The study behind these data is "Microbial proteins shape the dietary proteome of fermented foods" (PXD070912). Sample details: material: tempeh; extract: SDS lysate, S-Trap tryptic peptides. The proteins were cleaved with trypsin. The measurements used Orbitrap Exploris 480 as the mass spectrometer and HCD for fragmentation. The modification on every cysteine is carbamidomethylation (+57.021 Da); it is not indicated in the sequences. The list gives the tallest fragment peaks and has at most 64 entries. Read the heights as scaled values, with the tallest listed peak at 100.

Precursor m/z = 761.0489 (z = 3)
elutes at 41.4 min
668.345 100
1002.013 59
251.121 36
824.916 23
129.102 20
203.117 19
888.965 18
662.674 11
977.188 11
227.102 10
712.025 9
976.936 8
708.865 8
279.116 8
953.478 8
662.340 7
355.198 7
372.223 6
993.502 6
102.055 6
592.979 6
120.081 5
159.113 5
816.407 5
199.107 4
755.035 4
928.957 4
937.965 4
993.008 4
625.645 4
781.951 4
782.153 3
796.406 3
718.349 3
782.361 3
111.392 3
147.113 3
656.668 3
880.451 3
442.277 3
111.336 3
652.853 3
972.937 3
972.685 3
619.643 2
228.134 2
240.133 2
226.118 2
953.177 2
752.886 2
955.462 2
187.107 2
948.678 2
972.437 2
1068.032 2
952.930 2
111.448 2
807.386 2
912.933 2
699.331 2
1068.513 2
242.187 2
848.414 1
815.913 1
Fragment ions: 147.113: y1 | 372.223: y3 | 442.277: y7(2+) | 652.853: y10(2+) | 752.886: y12(2+) | 796.406: y13(2+) | 824.916: y14(2+) | 888.965: y15(2+) | 953.478: y16(2+) | 1002.013: y17(2+) | 668.345: y17(3+) | 712.025: y18(3+) | 279.116: b2 | 955.462: b16(2+) | 129.102: y1-H2O | 355.198: y3-NH3 | 708.865: y11-NH3(2+) | 815.913: y14-H2O(2+) | 816.407: y14-NH3(2+) | 880.451: y15-NH3(2+) | 993.008: y17-H2O(2+) | 993.502: y17-NH3(2+) | 251.121: a2 | 199.107: int. PE-CO | 226.118: int. PQ | 227.102: int. PE | 102.055: imm(E) | 120.081: imm(F)
Proposed peptides:
* FMPEKGSAEYEELRKNPQK (99%)
Formula: C100H157N27O32S | Theoretical neutral mass: 2280.1209 Da